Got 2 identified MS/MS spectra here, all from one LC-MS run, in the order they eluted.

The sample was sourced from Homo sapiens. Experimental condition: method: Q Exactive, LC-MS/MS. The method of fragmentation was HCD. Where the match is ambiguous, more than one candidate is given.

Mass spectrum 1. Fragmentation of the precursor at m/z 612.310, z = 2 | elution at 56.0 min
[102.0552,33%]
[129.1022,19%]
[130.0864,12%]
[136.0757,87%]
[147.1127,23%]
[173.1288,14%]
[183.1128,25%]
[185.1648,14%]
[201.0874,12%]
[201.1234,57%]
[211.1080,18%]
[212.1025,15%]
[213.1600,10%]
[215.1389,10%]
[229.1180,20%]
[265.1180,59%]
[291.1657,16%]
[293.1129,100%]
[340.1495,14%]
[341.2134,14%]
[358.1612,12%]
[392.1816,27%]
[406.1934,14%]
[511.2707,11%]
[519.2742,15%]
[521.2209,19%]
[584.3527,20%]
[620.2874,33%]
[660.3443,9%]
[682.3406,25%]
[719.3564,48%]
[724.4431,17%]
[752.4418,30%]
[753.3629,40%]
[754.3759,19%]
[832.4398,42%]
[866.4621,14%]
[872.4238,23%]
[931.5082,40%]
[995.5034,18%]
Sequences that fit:
  YEVIVVDDGSK (very strong)
Ion assignments: b2 293.1129 | imm(Y) 136.0757 | a2 265.1180 | EV-CO internal 201.1234 | y7 719.3564 | y8 832.4398 | y9 931.5082 | imm(E) 102.0552 | y6 620.2874 | b3 392.1816 | y1 147.1127 | EV internal 229.1180 | y5 521.2209 | y1-H2O 129.1022 | EV-H2O internal 211.1080 | y3 291.1657 | VI-CO internal 185.1648 | y4 406.1934 | y1-NH3 130.0864 | VI internal 213.1600

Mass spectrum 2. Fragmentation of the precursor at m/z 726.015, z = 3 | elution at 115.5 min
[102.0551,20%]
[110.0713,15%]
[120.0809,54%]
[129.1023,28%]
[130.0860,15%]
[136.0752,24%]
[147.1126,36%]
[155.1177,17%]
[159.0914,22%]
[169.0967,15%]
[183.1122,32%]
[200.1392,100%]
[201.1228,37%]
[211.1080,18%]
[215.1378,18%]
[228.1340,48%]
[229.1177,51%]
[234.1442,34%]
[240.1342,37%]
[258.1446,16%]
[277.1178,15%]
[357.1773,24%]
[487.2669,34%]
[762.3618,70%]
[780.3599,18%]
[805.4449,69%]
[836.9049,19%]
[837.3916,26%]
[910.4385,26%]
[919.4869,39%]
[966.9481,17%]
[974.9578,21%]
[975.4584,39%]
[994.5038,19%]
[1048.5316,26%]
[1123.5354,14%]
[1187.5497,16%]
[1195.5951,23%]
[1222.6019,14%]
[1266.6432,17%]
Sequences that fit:
  NLEFLNNGEHFVPSAGTDSK (strong)
Ion assignments: a2 200.1392 | y8 762.3618 | imm(F) 120.0809 | b2 228.1340 | y18++ 13C 975.4584 | y1 147.1126 | y2 234.1442 | y1-H2O 129.1023 | y17++ 910.4385 | b3 357.1773 | y18++ 974.9578 | imm(E) 102.0551 | y16++ 836.9049 | y15++ 780.3599 | b2-NH3 211.1080 | imm(H) 110.0713 | EF internal 277.1178 | y1-NH3 130.0860